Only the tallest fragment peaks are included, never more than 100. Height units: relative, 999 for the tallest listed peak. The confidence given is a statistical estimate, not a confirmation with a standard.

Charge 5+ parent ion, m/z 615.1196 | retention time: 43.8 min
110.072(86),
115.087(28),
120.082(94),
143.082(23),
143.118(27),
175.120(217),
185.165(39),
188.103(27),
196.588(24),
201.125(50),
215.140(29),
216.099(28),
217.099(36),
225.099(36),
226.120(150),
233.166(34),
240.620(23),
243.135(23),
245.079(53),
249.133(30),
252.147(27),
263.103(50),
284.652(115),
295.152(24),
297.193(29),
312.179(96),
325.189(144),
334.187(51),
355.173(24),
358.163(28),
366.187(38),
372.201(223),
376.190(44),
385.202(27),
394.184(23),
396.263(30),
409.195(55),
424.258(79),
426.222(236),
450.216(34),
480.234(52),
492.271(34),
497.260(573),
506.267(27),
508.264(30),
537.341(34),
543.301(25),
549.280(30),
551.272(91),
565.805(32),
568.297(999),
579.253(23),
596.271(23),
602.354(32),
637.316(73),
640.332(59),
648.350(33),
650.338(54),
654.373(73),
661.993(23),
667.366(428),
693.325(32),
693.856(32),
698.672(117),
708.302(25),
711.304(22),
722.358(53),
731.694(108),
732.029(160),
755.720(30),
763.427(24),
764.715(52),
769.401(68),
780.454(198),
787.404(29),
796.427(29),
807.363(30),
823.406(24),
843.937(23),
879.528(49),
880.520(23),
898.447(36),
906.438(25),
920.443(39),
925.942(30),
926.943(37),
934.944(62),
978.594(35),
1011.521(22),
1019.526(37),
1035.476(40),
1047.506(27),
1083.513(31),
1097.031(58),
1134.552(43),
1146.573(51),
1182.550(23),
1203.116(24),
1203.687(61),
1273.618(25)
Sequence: NTRPGKDELFDLEESHPQVVLVAANHR 0.99
Modifications: none
Calculated monoisotopic mass: 3070.5584 Da
Intensity explained: 82%
Bonds covered: 18 of 26
Protein match: Fascin-2 (FSCN2, O14926)
Protein positions: 243-269
Precursor neutral mass: 3070.562 Da
Stretches of unproven order: N1-T2, P4-K6, F10-D11, E13-H16, P17-Q18
Marked peaks: y5 568.297; y4 497.260; y6 667.366; y3 426.222; b3 372.201; y1 175.120; y7 780.454; b19³⁺ M+1 732.029; internal PQ 226.120; internal PQV 325.189; b18³⁺ 698.672; y5²⁺ 284.652; b19³⁺ 731.694; y2 312.179; immonium F 120.082; y5-NH3 551.272; immonium H 110.072; internal PQVV 424.258; b11²⁺ 637.316; b6 654.373; b7 769.401; b16²⁺ 934.944; internal PGKDEL 640.332; b19²⁺ 1097.031; y3-NH3 409.195; y6-NH3 650.338; internal DE 245.079; y4-NH3 480.234; b20³⁺ 764.715; b20²⁺ 1146.573; y6²⁺ 334.187; internal FD 263.103; y8 879.528; internal LFD 376.190; internal SH 225.099; b8 898.447; y9 978.594; internal PQVVL 537.341; y11²⁺ 602.354; b12²⁺ 693.856; b5-H2O 508.264; b16-H2O²⁺ 925.942; y4²⁺ 249.133; internal EL-CO 215.140; internal AA-CO 115.087; internal DEL 358.163; b2 216.099; b7²⁺ 385.202; b18²⁺ 1047.506; a2 188.103; b9²⁺ 506.267; b11 1273.618; b21²⁺ 1203.116; y2-NH3 295.152; b3-NH3 355.173; y7-NH3 763.427; internal EL 243.135; y4-NH3²⁺ 240.620; internal AA 143.082; internal AANH 394.184; b9 1011.521

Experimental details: Source species: Homo sapiens. The proteins had been digested by trypsin. The spectra were recorded with HCD fragmentation.